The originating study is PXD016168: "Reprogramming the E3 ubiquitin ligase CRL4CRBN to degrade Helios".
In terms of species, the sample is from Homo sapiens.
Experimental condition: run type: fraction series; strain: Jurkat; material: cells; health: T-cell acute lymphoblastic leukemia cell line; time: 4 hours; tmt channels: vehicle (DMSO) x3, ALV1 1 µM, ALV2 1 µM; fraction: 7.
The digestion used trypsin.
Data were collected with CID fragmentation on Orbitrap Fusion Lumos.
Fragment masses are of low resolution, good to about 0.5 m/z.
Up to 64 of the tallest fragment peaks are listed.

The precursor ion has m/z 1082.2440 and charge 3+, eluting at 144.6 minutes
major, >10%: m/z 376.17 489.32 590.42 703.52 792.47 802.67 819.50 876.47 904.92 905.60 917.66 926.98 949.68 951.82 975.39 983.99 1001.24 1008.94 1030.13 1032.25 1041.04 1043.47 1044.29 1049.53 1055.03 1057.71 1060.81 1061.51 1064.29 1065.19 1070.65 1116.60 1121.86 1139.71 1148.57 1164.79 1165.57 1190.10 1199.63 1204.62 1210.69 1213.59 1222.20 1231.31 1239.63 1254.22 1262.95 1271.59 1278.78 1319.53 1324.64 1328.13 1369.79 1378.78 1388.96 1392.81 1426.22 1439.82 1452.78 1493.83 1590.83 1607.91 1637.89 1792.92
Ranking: {"[+229.1629]-HTGPGLLSM[+15.9949]ANQGQNTNNSQFVITLK[+229.1629]": 0.99}
PTMs: a TMT 6/10/11-plex tag on the N-terminus, oxidation on M9 and a TMT 6/10/11-plex tag on K26
Elemental formula: C134[13C]8H232N38[15N]2O44S
Bonds covered: 18 of 25
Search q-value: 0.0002
Residues the ladder does not order: T2-L6, S8-M9, G13-Q14, S19-Q20
Annotation: y1 = 376.17, y2 = 489.32, y3 = 590.42, y4 = 703.52, y5 = 802.67, y6 = 949.68, y8 = 1164.79, y9 = 1278.78, y10 = 1392.81, y11 = 1493.83, y12 = 1607.91, y14 = 1792.92, y25^2 = 1439.82, b6 = 792.47, b7 = 905.60, b9 = 1139.71, b10 = 1210.69, b11 = 1324.64, b12 = 1452.78, b14 = 1637.89, b14^2 = 819.50, b15^2 = 876.47, b16^2 = 926.98, b17^2 = 983.99, b18^2 = 1041.04, b20^2 = 1148.57, b21^2 = 1222.20, b22^2 = 1271.59, b23^2 = 1328.13, b24^2 = 1378.78, y12-NH3 = 1590.83, b18-H2O^2 = 1032.25, b24-H2O^2 = 1369.79, b25-H2O^2 = 1426.22